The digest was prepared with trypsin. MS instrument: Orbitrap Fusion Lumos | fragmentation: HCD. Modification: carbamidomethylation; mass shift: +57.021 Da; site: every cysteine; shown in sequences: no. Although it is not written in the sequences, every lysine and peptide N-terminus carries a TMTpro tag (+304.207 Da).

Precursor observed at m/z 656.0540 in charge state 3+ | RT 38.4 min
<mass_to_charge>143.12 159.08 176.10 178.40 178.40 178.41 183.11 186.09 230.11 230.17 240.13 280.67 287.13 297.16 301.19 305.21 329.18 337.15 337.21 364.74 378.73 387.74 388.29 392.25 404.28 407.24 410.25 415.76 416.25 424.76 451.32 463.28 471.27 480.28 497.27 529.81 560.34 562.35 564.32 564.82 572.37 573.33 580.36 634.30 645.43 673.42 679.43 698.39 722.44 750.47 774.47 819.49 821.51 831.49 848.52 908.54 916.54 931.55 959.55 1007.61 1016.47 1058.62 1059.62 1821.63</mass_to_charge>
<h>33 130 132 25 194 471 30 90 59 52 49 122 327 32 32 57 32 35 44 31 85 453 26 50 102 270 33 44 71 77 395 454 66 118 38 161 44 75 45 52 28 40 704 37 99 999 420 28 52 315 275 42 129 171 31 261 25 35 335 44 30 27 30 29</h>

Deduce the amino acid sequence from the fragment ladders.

The precursor, m/z 656.0540 with charge state 3+, has neutral mass 1965.140 Da.

y ions, from the C-terminus, starting at water plus a proton (19.018):
y1 451.32: +432.30 = K(+304.21)
y2 580.36: +129.04 = E
y3 679.43: +99.07 = V
y4 750.47: +71.04 = A
y5 821.51: +71.04 = A
y6 908.54: +87.03 = S
y7 1007.61: +99.07 = V
Taking the last y ion from MH+ leaves 958.54 = a gap that this step does not resolve

The b series goes from the N-terminus, and its starting value is a proton (1.007):
b1 392.25: +391.24 = S with the terminal +304.21
b2 463.28: +71.03 = A
b3 560.34: +97.06 = P
b4 673.42: +113.08 = L/I
b5 774.47: +101.05 = T
b6 831.49: +57.02 = G
b7 959.55: +128.06 = Q
b8 1058.62: +99.07 = V

With a calculated mass of 1965.139 Da, SAPITGQVSAAVEK is the matched peptide. These steps cannot tell L from I.

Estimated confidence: 0.99
Annotation:
673.42  b4+
580.36  y2+
463.28  b2+
679.43  y3+
451.32  y1+
959.55  b7+
287.13  int(TGQ)
750.47  y4+
774.47  b5+
908.54  y6+
831.49  b6+
159.08  int(TG)
821.51  y5+
645.43  a4+
186.09  int(GQ)
562.35  y2-H2O+
230.11  int(SAA)
305.21  intact tag
392.25  b1+
1007.61  y7+
560.34  b3+
497.27  int(PITGQ)
931.55  a7+
329.18  int(VSAA)
1059.62  b8+ isotope
1058.62  b8+